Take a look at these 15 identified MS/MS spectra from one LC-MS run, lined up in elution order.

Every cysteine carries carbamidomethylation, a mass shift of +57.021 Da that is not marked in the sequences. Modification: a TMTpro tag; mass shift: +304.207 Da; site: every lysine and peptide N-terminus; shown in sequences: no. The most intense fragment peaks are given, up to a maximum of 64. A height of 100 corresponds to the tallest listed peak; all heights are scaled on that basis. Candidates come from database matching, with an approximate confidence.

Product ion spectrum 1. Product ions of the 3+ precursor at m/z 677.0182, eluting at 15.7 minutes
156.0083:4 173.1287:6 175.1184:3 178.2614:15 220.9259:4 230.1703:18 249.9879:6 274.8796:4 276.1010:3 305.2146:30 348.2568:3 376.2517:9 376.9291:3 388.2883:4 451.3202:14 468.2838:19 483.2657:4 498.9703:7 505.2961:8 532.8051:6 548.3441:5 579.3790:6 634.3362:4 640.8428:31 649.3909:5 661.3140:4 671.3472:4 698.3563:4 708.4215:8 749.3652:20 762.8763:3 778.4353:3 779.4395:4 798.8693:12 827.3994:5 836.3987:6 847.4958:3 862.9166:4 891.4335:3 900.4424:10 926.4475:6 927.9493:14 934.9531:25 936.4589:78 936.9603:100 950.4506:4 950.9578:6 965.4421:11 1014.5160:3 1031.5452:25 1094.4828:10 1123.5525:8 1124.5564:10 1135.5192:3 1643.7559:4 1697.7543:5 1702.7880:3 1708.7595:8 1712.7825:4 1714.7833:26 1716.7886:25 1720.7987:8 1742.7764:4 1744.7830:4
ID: AEEDSEEAREQK
Confidence: 0.99
Formula: C71[13C]14H139N19[15N]4O33; Bond coverage: 10 of 11; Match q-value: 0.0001; Measured neutral mass: 2028.033 Da; Residues whose order the peaks leave open: A8-R9
Matched peaks:
451.3202: y(1)
579.3790: y(2)
708.4215: y(3)
468.2838: y(5)^2
532.8051: y(6)^2
640.8428: y(8)^2
698.3563: y(9)^2
762.8763: y(10)^2
827.3994: y(11)^2
376.2517: b(1)
505.2961: b(2)
634.3362: b(3)
749.3652: b(4)
836.3987: b(5)
965.4421: b(6)
1094.4828: b(7)
661.3140: b(9)^2
847.4958: y(4)-NH3
348.2568: a(1)
671.3472: prec-NH3^3
305.2146: cleaved tag

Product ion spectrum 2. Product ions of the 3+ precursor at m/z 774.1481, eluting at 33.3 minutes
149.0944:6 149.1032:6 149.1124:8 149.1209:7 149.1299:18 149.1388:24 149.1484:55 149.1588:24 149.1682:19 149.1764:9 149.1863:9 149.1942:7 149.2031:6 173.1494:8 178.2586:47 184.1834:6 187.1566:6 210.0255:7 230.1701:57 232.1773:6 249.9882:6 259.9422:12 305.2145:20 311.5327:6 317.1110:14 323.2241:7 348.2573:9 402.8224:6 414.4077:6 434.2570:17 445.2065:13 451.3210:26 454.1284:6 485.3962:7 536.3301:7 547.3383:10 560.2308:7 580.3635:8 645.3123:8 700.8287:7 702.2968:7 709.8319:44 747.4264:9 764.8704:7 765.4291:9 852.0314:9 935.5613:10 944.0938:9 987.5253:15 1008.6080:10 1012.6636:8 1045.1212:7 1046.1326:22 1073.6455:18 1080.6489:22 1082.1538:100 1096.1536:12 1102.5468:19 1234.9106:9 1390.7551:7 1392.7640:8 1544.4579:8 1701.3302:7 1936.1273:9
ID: ELAEKEKEK
Confidence: 0.90
Formula: C79[13C]28H182N16[15N]8O30; Bond coverage: 7 of 8; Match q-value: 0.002; Measured neutral mass: 2319.422 Da; Residues whose order the peaks leave open: K5-E6
Matched peaks:
451.3210: y(1)
580.3635: y(2)
1012.6636: y(3)
852.0314: y(6)^2
944.0938: y(8)^2
434.2570: b(1)
547.3383: b(2)
747.4264: b(4)
935.5613: b(8)^2
305.2145: cleaved tag

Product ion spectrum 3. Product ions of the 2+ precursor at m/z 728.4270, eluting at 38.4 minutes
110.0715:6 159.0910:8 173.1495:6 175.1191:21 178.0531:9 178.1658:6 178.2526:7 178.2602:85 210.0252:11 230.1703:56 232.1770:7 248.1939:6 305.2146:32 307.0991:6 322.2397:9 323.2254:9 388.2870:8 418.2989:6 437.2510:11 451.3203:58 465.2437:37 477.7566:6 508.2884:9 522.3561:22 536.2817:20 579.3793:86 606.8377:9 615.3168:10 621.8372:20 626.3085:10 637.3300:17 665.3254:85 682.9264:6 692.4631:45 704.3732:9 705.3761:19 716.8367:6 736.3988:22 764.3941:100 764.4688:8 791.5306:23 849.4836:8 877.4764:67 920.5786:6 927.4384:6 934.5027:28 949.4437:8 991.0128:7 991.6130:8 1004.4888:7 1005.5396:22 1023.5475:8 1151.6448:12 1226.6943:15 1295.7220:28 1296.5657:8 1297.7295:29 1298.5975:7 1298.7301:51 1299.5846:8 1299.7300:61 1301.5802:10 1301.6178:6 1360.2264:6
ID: CAEVIGAK
Confidence: 0.99
Formula: C51[13C]14H112N12[15N]4O18S; Bond coverage: 7 of 7; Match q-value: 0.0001; Measured neutral mass: 1454.839 Da; Residues whose order the peaks leave open: none
Matched peaks:
451.3203: y(1)
522.3561: y(2)
579.3793: y(3)
692.4631: y(4)
791.5306: y(5)
920.5786: y(6)
991.6130: y(7)
465.2437: b(1)
536.2817: b(2)
665.3254: b(3)
764.3941: b(4)
877.4764: b(5)
934.5027: b(6)
1005.5396: b(7)
437.2510: a(1)
508.2884: a(2)
637.3300: a(3)
736.3988: a(4)
849.4836: a(5)
305.2146: cleaved tag

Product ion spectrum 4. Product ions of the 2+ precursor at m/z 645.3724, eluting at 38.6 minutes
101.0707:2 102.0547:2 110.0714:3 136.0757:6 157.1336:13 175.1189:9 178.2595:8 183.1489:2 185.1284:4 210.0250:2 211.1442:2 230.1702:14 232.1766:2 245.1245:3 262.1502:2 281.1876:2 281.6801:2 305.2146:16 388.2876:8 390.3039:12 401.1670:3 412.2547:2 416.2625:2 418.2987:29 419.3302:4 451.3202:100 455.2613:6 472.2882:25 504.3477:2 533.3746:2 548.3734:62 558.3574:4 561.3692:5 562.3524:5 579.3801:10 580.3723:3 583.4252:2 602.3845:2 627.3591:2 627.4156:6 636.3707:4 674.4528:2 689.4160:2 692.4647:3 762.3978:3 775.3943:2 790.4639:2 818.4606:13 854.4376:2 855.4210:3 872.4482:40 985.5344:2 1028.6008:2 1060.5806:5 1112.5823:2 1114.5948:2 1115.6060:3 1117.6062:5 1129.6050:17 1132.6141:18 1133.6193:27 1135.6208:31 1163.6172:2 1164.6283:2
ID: LPSSEPLSR
Confidence: 0.99
Formula: C50[13C]7H97N13[15N]2O18; Bond coverage: 7 of 8; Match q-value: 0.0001; Measured neutral mass: 1288.730 Da; Residues whose order the peaks leave open: P6-L7
Matched peaks:
175.1189: y(1)
262.1502: y(2)
472.2882: y(4)
775.3943: y(7)
872.4482: y(8)
418.2987: b(1)
602.3845: b(3)
689.4160: b(4)
818.4606: b(5)
1028.6008: b(7)
245.1245: y(2)-NH3
455.2613: y(4)-NH3
854.4376: y(8)-H2O
855.4210: y(8)-NH3
390.3039: a(1)
790.4639: a(5)
636.3707: prec-H2O^2
401.1670: int(PSSE)
102.0547: immonium E
305.2146: cleaved tag

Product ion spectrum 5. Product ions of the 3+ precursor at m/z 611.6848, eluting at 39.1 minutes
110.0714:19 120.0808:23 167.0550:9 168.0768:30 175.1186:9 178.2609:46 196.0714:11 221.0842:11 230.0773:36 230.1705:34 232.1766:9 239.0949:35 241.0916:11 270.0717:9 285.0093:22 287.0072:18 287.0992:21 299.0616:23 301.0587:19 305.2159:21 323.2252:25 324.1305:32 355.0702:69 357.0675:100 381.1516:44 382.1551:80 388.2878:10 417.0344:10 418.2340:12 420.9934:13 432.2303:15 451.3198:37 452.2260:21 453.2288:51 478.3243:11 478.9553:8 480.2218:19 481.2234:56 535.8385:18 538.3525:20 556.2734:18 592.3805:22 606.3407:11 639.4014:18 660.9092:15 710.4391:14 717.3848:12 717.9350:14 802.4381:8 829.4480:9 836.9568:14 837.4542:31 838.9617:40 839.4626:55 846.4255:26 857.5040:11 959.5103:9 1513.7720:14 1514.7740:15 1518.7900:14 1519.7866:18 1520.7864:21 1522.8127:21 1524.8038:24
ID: ASRDEIFATSK
Confidence: 0.90
Formula: C68[13C]14H135N17[15N]4O25; Bond coverage: 6 of 10; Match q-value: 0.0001; Measured neutral mass: 1832.033 Da; Residues whose order the peaks leave open: A1-E5
Matched peaks:
451.3198: y(1)
538.3525: y(2)
639.4014: y(3)
710.4391: y(4)
857.5040: y(5)
432.2303: b(5)^2
717.3848: b(4)-NH3
846.4255: b(5)-NH3
959.5103: b(6)-NH3
120.0808: immonium F
305.2159: cleaved tag

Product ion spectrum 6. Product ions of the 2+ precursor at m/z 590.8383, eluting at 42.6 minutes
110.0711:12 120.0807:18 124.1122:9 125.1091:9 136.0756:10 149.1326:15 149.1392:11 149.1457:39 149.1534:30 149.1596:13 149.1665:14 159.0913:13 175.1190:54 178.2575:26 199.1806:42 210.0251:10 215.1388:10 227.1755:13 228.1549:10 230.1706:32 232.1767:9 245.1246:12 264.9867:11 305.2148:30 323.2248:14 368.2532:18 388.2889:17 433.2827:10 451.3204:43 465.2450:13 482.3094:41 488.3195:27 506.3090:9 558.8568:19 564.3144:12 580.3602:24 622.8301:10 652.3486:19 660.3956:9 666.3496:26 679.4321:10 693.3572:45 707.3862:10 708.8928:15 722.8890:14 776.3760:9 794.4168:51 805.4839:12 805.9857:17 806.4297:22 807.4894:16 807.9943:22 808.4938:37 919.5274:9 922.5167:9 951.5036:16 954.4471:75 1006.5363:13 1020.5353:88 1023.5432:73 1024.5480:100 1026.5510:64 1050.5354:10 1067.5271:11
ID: CVEILSR
Confidence: 0.90
Formula: C44[13C]7H90N12[15N]2O15S; Bond coverage: 5 of 6; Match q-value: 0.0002; Measured neutral mass: 1179.662 Da; Residues whose order the peaks leave open: none
Matched peaks:
175.1190: y(1)
488.3195: y(4)
465.2450: b(1)
564.3144: b(2)
693.3572: b(3)
919.5274: b(5)
245.1246: y(2)-NH3
305.2148: cleaved tag

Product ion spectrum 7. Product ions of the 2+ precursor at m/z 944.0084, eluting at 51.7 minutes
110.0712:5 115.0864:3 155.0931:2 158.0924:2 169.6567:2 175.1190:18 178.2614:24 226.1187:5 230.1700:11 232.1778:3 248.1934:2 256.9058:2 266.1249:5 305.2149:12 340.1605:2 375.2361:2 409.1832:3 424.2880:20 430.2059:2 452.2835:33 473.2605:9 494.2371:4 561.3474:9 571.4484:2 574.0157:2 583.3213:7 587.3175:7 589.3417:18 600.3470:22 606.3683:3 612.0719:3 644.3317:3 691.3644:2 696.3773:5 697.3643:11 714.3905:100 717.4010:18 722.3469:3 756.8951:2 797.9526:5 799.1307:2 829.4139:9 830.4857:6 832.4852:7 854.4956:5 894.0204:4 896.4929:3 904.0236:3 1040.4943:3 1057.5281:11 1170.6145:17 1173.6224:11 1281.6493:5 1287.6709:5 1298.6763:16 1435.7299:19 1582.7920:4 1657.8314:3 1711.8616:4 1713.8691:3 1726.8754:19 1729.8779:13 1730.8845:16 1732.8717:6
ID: FHQLDIDNPQSIR
Confidence: 0.99
Formula: C77[13C]7H132N22[15N]2O25; Bond coverage: 9 of 12; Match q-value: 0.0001; Measured neutral mass: 1886.002 Da; Residues whose order the peaks leave open: D5-I6, P9-Q10, S11-I12
Matched peaks:
175.1190: y(1)
375.2361: y(3)
600.3470: y(5)
714.3905: y(6)
829.4139: y(7)
1057.5281: y(9)
1170.6145: y(10)
1298.6763: y(11)
1435.7299: y(12)
452.2835: b(1)
589.3417: b(2)
717.4010: b(3)
830.4857: b(4)
1173.6224: b(7)
587.3175: b(7)^2
1287.6709: b(8)
644.3317: b(8)^2
756.8951: b(10)^2
158.0924: y(1)-NH3
583.3213: y(5)-NH3
696.3773: y(6)-H2O
697.3643: y(6)-NH3
1040.4943: y(9)-NH3
1281.6493: y(11)-NH3
1582.7920: b(11)-NH3
424.2880: a(1)
561.3474: a(2)
226.1187: int(PQ)
266.1249: int(HQ)
340.1605: int(NPQ)
494.2371: int(HQLD)
110.0712: immonium H
305.2149: cleaved tag

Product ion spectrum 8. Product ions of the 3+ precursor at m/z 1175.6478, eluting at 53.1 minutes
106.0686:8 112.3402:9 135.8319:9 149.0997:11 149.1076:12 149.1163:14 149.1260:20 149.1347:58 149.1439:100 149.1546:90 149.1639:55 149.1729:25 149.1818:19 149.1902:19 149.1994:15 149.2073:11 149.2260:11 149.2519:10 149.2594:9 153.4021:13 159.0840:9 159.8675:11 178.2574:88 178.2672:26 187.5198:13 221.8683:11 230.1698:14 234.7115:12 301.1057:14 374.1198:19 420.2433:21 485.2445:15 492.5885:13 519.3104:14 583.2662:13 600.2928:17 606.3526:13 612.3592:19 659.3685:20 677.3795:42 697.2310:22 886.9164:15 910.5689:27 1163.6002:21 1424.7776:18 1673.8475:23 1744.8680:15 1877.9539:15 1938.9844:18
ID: DVSAPPPVSKPPAPTQPSPQPQIPCPAR
Confidence: 0.90
Formula: C145[13C]14H256N38[15N]4O45S; Bond coverage: 8 of 27; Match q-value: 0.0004; Measured neutral mass: 3523.922 Da; Residues whose order the peaks leave open: S3-A4, P5-K10, P14-S18, P19-I23, P24-R28
Matched peaks:
600.2928: y(5)
1163.6002: y(10)
1673.8475: y(15)
1744.8680: y(16)
1938.9844: y(18)
1424.7776: y(24)^2
420.2433: b(1)
519.3104: b(2)
677.3795: b(4)
583.2662: y(5)-NH3
659.3685: b(4)-H2O
910.5689: int(PPPVSK)

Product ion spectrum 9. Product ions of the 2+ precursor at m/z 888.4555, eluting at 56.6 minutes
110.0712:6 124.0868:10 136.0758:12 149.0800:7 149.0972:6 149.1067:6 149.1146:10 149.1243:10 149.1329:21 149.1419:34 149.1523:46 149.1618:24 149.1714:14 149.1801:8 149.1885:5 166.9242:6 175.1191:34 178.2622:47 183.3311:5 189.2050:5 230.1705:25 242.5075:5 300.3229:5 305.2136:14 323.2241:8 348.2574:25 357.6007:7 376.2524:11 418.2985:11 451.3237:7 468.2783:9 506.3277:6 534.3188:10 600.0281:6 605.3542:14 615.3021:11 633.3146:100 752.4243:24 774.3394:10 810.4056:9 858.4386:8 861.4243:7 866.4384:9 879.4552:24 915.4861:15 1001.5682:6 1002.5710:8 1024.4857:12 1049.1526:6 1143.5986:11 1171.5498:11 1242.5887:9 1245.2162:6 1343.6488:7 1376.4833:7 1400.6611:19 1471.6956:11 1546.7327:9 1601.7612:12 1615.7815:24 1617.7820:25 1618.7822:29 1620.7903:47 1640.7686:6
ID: AGTAFYIDQCAVR
Confidence: 0.99
Formula: C72[13C]7H123N19[15N]2O23S; Bond coverage: 8 of 12; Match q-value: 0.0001; Measured neutral mass: 1774.896 Da; Residues whose order the peaks leave open: I7-D8, Q9-V12
Matched peaks:
175.1191: y(1)
633.3146: y(5)
861.4243: y(7)
1024.4857: y(8)
1171.5498: y(9)
1242.5887: y(10)
1343.6488: y(11)
1400.6611: y(12)
376.2524: b(1)
534.3188: b(3)
605.3542: b(4)
752.4243: b(5)
915.4861: b(6)
1143.5986: b(8)
348.2574: a(1)
506.3277: a(3)
879.4552: prec-H2O^2
136.0758: immonium Y
305.2136: cleaved tag

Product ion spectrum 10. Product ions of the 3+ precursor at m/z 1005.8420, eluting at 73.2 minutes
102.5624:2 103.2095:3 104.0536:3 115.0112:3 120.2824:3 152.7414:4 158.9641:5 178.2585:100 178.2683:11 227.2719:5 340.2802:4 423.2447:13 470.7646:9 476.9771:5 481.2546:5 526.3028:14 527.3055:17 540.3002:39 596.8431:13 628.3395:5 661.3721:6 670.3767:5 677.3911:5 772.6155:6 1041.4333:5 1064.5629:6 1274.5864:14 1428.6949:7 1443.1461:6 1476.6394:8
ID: RSEAPPHIFSISDNAYQYMLTDR
Confidence: 0.90
Formula: C127[13C]7H204N34[15N]2O41S; Bond coverage: 7 of 22; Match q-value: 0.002; Measured neutral mass: 3014.504 Da; Residues whose order the peaks leave open: R1-E3, A4-P5, P6-H7, S10-I11, S12-D13, N14-R23
Matched peaks:
1274.5864: y(10)
1476.6394: y(12)
677.3911: b(3)
423.2447: b(5)^2
540.3002: b(7)^2
596.8431: b(8)^2
670.3767: b(9)^2
661.3721: b(9)-H2O^2
104.0536: immonium M

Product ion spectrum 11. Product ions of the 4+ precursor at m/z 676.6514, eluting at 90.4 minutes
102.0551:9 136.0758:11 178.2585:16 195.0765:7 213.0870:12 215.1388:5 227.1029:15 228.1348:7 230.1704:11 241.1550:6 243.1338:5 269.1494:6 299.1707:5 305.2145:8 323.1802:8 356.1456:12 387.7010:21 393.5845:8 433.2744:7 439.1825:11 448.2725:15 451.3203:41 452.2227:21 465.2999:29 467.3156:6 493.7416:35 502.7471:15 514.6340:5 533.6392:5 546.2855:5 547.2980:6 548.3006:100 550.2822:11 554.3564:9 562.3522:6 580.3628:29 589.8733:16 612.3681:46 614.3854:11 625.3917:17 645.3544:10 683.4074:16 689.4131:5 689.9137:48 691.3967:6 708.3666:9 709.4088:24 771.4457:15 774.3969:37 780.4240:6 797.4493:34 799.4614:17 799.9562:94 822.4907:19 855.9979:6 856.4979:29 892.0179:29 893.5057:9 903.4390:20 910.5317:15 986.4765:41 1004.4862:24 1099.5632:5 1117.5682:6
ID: EKIQAAEYGLAVLEEK
Confidence: 0.99
Formula: C104[13C]21H206N22[15N]6O36; Bond coverage: 12 of 15; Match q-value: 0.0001; Measured neutral mass: 2702.576 Da; Residues whose order the peaks leave open: E1-Q4
Matched peaks:
451.3203: y(1)
580.3628: y(2)
709.4088: y(3)
822.4907: y(4)
554.3564: b(4)^2
589.8733: b(5)^2
625.3917: b(6)^2
689.9137: b(7)^2
771.4457: b(8)^2
799.9562: b(9)^2
856.4979: b(10)^2
892.0179: b(11)^2
562.3522: y(2)-H2O
691.3967: y(3)-H2O
102.0551: immonium E
136.0758: immonium Y
305.2145: cleaved tag

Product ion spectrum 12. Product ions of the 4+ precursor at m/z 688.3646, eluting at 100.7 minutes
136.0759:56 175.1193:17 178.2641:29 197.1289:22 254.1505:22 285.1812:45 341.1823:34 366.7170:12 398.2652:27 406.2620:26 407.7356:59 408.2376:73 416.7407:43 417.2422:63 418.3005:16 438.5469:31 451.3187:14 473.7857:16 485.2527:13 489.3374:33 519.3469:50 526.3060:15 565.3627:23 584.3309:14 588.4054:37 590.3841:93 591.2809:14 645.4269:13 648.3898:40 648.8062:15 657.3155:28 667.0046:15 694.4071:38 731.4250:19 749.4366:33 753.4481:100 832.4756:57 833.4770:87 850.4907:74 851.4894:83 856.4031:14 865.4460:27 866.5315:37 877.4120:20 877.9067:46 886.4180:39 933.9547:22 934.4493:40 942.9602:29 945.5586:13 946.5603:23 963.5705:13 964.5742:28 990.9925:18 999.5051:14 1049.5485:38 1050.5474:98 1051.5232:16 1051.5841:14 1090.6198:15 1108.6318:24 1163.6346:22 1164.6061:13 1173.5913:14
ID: TLAYIITELDEREREEFYR
Confidence: 0.99
Formula: C117[13C]7H193N29[15N]2O39; Bond coverage: 9 of 18; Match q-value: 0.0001; Measured neutral mass: 2749.429 Da; Residues whose order the peaks leave open: T7-D10, E11-E16, F17-Y18
Matched peaks:
175.1193: y(1)
485.2527: y(3)
657.3155: y(9)^2
438.5469: y(9)^3
886.4180: y(13)^2
591.2809: y(13)^3
942.9602: y(14)^2
999.5051: y(15)^2
406.2620: b(1)
519.3469: b(2)
590.3841: b(3)
753.4481: b(4)
866.5315: b(5)
648.8062: y(9)-NH3^2
877.4120: y(13)-H2O^2
877.9067: y(13)-NH3^2
933.9547: y(14)-H2O^2
934.4493: y(14)-NH3^2
990.9925: y(15)-NH3^2
136.0759: immonium Y

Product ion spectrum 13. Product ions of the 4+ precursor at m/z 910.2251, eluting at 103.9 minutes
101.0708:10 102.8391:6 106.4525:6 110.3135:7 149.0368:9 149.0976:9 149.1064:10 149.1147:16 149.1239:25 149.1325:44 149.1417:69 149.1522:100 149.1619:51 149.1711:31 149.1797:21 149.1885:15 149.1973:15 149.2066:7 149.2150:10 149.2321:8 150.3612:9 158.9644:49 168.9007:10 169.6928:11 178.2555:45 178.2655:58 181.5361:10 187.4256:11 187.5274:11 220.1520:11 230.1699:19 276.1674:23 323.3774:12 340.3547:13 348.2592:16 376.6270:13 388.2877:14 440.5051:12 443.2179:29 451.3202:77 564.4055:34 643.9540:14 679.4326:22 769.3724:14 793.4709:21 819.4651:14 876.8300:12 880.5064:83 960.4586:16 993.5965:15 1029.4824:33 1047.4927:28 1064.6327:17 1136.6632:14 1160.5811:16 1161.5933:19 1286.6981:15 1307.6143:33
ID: SYSSSSGSLM(+15.99)PSLENLDLSQVAAISNDLK
Confidence: 0.90
Formula: C143[13C]14H259N35[15N]4O56S; Bond coverage: 11 of 28; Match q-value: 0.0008; Measured neutral mass: 3636.871 Da; Residues whose order the peaks leave open: S1-G7, P11-A22
Matched peaks:
451.3202: y(1)
564.4055: y(2)
679.4326: y(3)
793.4709: y(4)
880.5064: y(5)
993.5965: y(6)
1064.6327: y(7)
960.4586: b(7)
1047.4927: b(8)
1160.5811: b(9)
1307.6143: b(10)
1029.4824: b(8)-H2O
101.0708: immonium Q
1161.5933: b(9) iso1

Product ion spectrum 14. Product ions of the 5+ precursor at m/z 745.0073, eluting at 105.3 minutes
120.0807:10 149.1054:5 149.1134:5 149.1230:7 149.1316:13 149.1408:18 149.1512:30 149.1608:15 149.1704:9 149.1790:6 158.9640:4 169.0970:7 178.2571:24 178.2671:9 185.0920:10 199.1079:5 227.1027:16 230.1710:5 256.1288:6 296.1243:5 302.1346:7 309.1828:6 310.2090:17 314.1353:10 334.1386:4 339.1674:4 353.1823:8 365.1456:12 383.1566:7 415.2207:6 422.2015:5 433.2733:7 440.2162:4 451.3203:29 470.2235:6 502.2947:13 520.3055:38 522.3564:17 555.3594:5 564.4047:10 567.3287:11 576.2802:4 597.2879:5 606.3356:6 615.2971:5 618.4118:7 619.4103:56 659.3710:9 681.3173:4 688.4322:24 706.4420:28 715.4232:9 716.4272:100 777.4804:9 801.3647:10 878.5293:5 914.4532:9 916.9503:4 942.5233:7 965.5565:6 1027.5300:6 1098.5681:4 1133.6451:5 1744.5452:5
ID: GASPVPESSLTADLLSVDAFAAPSPASTASPAK
Confidence: 0.90
Formula: C152[13C]14H268N36[15N]4O55; Bond coverage: 13 of 32; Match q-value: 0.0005; Measured neutral mass: 3720.000 Da; Residues whose order the peaks leave open: G1-A2, P4-V5, P6-E7, S8-A22, P23-S24, P25-A26
Matched peaks:
451.3203: y(1)
522.3564: y(2)
619.4103: y(3)
310.2090: y(3)^2
706.4420: y(4)
777.4804: y(5)
878.5293: y(6)
965.5565: y(7)
1133.6451: y(9)
567.3287: y(9)^2
659.3710: y(11)^2
433.2733: b(2)
520.3055: b(3)
716.4272: b(5)
942.5233: b(7)
688.4322: y(4)-H2O
502.2947: b(3)-H2O
1098.5681: b(9)-H2O
169.0970: int(AP)
185.0920: int(SP)
199.1079: int(PE-CO)
227.1027: int(PE)
256.1288: int(ASP)
296.1243: int(PES-H2O)
302.1346: int(SVD)
314.1353: int(PES)
334.1386: int(DAF)
353.1823: int(APSP)
415.2207: int(LSVD)
440.2162: int(PSPAS)
597.2879: int(PVPESS)
615.2971: int(PESSLT)
120.0807: immonium F

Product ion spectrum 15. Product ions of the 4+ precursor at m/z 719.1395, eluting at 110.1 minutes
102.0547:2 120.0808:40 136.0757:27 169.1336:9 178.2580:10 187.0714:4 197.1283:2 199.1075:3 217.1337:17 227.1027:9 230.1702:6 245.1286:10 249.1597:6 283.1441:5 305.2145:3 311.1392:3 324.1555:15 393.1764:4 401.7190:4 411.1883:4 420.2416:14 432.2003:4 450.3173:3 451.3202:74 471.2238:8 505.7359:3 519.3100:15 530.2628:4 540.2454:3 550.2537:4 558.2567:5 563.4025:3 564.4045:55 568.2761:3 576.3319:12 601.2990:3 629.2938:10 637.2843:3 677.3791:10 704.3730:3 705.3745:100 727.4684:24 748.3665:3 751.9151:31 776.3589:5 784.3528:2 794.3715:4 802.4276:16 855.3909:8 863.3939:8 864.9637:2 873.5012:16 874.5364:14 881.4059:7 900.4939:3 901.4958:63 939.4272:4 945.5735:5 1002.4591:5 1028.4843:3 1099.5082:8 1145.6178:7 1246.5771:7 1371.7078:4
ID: DVGEPVPFPEPPESFAFYIK
Confidence: 0.99
Formula: C126[13C]14H203N23[15N]4O37; Bond coverage: 13 of 19; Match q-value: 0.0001; Measured neutral mass: 2872.529 Da; Residues whose order the peaks leave open: P7-F8, P9-E10, P11-F15
Matched peaks:
451.3202: y(1)
564.4045: y(2)
727.4684: y(3)
874.5364: y(4)
945.5735: y(5)
751.9151: y(10)^2
864.9637: y(12)^2
420.2416: b(1)
519.3100: b(2)
576.3319: b(3)
705.3745: b(4)
802.4276: b(5)
901.4958: b(6)
1145.6178: b(8)
1371.7078: b(10)
677.3791: a(4)
873.5012: a(6)
169.1336: int(PV-CO)
187.0714: int(GE)
197.1283: int(PV)
199.1075: int(EP-CO)
217.1337: int(PF-CO)
227.1027: int(EP)
245.1286: int(PF)
283.1441: int(FY-CO)
311.1392: int(FY)
324.1555: int(PEP)
411.1883: int(PPES)
471.2238: int(PFPE)
550.2537: int(PEPPE)
558.2567: int(PPESF)
568.2761: int(PFPEP)
629.2938: int(PPESFA)
637.2843: int(PEPPES)
102.0547: immonium E
120.0808: immonium F
136.0757: immonium Y
305.2145: cleaved tag

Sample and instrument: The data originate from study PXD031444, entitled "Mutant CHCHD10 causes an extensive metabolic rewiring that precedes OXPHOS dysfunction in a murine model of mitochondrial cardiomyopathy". The sample was prepared from Mus musculus. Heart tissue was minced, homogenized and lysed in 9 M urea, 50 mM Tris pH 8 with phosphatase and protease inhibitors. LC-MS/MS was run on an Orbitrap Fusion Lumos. Sample conditions: material: heart. The protease used was trypsin. Mass spectrometer Orbitrap Fusion Lumos, fragmentation HCD.